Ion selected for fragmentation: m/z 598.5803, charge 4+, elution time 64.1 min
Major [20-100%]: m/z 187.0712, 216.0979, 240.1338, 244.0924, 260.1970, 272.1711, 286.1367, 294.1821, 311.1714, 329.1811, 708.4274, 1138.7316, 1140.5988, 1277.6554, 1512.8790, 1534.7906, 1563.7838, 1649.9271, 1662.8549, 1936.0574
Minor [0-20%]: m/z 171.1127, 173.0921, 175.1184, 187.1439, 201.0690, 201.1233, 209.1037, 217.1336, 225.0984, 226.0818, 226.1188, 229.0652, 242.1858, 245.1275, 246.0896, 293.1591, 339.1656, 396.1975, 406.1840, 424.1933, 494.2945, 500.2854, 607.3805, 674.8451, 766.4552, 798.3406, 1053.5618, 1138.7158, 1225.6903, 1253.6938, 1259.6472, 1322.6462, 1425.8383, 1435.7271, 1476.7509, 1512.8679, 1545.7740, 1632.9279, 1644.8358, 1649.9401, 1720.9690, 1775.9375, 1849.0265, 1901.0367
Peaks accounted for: {"260.1970": "y2 +IK", "187.1439": "y3++ +I", "1138.7316": "y10", "1425.8383": "y13 +TAD", "1512.8790": "y14 +S", "1649.9271": "y15 +H", "1720.9690": "y16 +A", "1849.0265": "y18 +GA", "1936.0574": "y19 +S", "187.0712": "b2 +AD", "244.0924": "b3 +G", "242.1858": "y2-H2O", "226.0818": "b3-H2O", "339.1656": "b4-H2O", "216.0979": "a3", "286.1367": "internal DGL"}
Hits:
* ADGLVSGAAHSTADTVRPALQIIK (confidence 90%)
PTMs: none; Molecular formula: C103H175N31O34; Calculated monoisotopic mass: 2390.2918 Da; Intensity explained: 29%; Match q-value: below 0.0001; Protein match: Phosphate acetyltransferase (pta, A0A0B6AW92); Location: 118-141; Organism: Priestia megaterium; Precursor neutral mass: 2390.292 Da; Order not fixed by the main ion series: A1-D2, L4-V5, G7-A8, T12-D14, T15-Q21, I23-K24

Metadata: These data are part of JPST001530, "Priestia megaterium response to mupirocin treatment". The sample derives from Priestia megaterium NBRC 15308 = ATCC 14581. Sample conditions: strain: NBRC 15308 (ATCC 14581). Proteins were proteolysed with trypsin. The instrument was Q Exactive.